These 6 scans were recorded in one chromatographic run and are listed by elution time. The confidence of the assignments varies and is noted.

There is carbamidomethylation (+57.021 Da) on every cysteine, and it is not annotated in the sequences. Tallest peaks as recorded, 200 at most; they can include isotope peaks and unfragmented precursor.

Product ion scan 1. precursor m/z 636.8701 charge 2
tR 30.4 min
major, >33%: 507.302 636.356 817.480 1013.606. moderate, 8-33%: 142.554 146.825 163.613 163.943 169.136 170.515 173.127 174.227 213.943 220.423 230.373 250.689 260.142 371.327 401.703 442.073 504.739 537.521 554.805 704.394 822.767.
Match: MKPVIGTVVSNK (70%)
Identified fragments:
- y7, 704.394
- y8, 817.480
- y10, 1013.606
- y10^2, 507.302
- b2, 260.142
- b11-H2O^2, 554.805

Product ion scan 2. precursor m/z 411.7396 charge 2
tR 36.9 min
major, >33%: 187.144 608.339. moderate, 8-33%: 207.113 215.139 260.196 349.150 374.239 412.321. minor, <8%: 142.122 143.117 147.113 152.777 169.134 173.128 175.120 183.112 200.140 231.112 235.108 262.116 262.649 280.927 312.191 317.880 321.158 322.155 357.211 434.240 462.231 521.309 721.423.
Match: TISNFLK (80%)
Identified fragments:
- y1, 147.113
- y2, 260.196
- y4, 521.309
- y5, 608.339
- y6, 721.423
- b2, 215.139
- a2, 187.144
- internal NF, 262.116
- internal SNF, 349.150
- internal ISNF, 462.231

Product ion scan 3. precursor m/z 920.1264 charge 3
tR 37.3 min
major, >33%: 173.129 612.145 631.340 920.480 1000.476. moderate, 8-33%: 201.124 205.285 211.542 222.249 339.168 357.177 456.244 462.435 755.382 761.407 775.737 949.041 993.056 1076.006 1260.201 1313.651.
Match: not identified

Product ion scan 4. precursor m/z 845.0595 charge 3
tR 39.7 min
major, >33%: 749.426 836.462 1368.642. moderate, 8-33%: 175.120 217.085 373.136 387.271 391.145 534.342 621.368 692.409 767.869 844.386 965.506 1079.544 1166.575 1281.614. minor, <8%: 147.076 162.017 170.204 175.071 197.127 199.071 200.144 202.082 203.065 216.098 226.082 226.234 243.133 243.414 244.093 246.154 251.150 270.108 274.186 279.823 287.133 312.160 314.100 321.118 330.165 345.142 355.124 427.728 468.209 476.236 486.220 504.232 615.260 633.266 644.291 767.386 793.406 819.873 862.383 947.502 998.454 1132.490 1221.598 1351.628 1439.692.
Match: no peptide assigned

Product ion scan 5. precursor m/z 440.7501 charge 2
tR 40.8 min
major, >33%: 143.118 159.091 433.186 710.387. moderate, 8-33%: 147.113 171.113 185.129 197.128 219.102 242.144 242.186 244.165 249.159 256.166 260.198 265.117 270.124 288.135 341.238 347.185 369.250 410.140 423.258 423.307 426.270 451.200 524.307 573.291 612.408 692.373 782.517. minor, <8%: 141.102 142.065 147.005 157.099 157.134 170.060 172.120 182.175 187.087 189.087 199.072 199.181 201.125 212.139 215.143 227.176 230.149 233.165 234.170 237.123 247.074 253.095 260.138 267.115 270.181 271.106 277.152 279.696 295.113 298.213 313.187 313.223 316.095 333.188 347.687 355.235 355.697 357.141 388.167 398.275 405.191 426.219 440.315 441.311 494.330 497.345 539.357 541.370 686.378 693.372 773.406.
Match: GIWTYIK (75%)
Identified fragments:
- y1, 147.113
- y2, 260.198
- y3, 423.258
- y4, 524.307
- y5, 710.387
- y5^2, 355.697
- b2, 171.113
- y2-H2O, 242.186
- y5-H2O, 692.373
- y5-NH3^2, 347.185
- a2, 143.118
- internal TY-CO, 237.123
- internal YI-CO, 249.159
- internal WT-CO, 260.138
- internal TY, 265.117
- internal WT-H2O, 270.124
- internal YI, 277.152
- internal WT, 288.135
- internal WTY-H2O, 433.186
- internal WTY, 451.200
- W immonium, 159.091
- y5-NH3^2 M+1, 347.687
- y5-H2O M+1, 693.372

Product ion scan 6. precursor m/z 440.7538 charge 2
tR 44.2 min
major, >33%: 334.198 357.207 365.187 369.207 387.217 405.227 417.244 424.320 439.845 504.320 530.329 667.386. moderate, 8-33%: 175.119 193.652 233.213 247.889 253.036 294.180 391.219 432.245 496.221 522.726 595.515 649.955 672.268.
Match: none found

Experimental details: In terms of species, the sample is from Arabidopsis thaliana. Proteolytic enzyme: trypsin.